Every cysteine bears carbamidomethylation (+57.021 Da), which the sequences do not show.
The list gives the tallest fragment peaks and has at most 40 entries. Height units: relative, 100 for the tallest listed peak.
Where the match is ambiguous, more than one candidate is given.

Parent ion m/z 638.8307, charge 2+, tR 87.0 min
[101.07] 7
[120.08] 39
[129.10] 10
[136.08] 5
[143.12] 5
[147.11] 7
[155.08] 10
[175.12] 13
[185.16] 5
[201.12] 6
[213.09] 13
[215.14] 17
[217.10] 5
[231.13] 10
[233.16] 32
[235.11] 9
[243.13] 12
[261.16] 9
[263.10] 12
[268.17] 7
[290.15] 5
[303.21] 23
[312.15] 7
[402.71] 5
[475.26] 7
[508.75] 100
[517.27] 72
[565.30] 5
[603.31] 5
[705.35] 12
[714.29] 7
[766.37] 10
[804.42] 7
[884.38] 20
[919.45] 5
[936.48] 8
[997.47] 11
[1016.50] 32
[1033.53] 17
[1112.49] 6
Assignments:
F immonium	120.08
y1	175.12
VT internal	201.12
PD internal	213.09
a2	233.16
b2	261.16
y2	303.21
PDV internal	312.15
y7(2+)	402.71
y9(2+)	508.75
y10(2+)	565.30
y6	705.35
y7	804.42
y8	919.45
y9	1016.50
Peptide call: FLPDVTEGDKR
Confidence: confident
Modifications: none
Formula: C56H89N15O19
Error: +0.7 ppm
Explained intensity: 52%
Backbone bonds with an ion: 7 of 10
Observed mass: 1275.647 Da

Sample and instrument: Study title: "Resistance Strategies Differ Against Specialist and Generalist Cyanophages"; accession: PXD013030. The sample: organism: Synechococcus; treatment: cyanophage infection. For digestion, trypsin was used. Fragmentation by HCD; spectra measured on Q Exactive.